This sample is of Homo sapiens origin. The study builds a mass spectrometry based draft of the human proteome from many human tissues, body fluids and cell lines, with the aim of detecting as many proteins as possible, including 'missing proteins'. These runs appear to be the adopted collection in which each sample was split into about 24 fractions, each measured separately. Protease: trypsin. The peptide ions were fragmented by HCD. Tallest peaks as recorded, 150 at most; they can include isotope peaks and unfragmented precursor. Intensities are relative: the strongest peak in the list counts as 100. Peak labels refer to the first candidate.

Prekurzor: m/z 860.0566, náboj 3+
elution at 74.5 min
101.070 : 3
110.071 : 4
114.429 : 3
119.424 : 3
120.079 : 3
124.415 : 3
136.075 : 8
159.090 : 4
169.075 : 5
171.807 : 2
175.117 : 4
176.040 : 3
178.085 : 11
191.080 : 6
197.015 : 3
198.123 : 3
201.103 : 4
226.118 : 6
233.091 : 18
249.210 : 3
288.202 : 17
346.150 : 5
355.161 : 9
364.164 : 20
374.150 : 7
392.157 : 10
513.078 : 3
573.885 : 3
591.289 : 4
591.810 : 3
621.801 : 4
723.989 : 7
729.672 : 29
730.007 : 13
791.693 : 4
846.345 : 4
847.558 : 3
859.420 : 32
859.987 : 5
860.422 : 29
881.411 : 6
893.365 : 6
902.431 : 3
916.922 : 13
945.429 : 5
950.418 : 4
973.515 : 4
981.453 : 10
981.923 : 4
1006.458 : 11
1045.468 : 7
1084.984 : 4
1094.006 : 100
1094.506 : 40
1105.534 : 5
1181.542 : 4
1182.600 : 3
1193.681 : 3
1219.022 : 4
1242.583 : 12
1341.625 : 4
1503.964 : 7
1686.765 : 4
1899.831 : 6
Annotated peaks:
175.117,y1 +R
288.202,y2 +I
893.365,y7
1006.458,y8 +L
1105.534,y9 +V
1242.583,y10 +H
621.801,y10 2+
881.411,y15 2+
916.922,y16 2+ +A
981.453,y17 2+ +E
1045.468,y18 2+ +Q
1094.006,y19 2+ +P
729.672,y19 3+
392.157,b2 +(ac)-YW
1686.765,y14-H2O
1084.984,y19-H2O 2+
374.150,b2-H2O
178.085,a1
364.164,a2
198.123,internal PQ-CO
226.118,internal PQ
355.161,internal PQE
101.070,imm. Q
110.071,imm. H
136.075,imm. Y
159.090,imm. W
730.007,y19 3+ iso1
1094.506,y19 2+ iso1
Putative IDs: {"(ac)-YWPQEAGEYAVHVLC(cam)NSEDIR": "99%"}
Chemical formula: C114H164N30O37S
Calculated mass: 2577.1594 Da
Mass error: -4.4 ppm
Intensity explained: 64%
Backbone bonds with an ion: 11 of 20
From protein: Filamin-A (FLNA, P21333)
Residues: 635-655
Taxon: Homo sapiens
Neutral mass: 2577.148 Da